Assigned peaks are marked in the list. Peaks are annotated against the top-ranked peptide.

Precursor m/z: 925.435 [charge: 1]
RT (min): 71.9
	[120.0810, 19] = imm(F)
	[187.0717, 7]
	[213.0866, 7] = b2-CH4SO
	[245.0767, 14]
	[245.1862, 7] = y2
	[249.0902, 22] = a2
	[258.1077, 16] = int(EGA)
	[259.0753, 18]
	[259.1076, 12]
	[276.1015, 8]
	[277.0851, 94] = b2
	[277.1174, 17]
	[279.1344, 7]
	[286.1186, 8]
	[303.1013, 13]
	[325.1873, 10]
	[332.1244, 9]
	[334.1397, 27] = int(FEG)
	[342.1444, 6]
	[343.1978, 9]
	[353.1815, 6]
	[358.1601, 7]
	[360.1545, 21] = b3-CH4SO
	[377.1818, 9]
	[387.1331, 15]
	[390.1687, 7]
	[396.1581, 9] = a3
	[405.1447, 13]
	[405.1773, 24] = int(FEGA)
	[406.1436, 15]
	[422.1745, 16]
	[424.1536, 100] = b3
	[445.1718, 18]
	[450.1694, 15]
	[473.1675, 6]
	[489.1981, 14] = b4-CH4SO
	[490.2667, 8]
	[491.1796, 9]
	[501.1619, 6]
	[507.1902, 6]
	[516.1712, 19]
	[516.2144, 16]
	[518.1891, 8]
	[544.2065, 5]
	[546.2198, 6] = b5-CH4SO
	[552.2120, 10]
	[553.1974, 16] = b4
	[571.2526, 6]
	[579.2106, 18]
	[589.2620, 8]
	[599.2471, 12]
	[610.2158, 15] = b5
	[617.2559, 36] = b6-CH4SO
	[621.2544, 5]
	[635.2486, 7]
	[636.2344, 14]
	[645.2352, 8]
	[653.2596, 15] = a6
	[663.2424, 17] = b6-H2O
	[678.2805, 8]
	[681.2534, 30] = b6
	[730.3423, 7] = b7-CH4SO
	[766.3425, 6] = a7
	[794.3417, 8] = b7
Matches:
1. M(ox)EFEGAII (prob. 99%)
Chemical formula: C41H64N8O14S | Bond coverage: 6 of 7 | Species: Homo sapiens | Measured neutral mass: 924.428 Da | Residues the ladder does not order: M1-E2

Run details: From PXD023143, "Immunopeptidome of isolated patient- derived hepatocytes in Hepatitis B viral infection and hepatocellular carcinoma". Taxon: Homo sapiens. Sample details: extract: HLA-I bound peptides (immunoprecipitation). Measurement was carried out with no protease digestion. Recorded with HCD fragmentation (instrument: Orbitrap Fusion Lumos).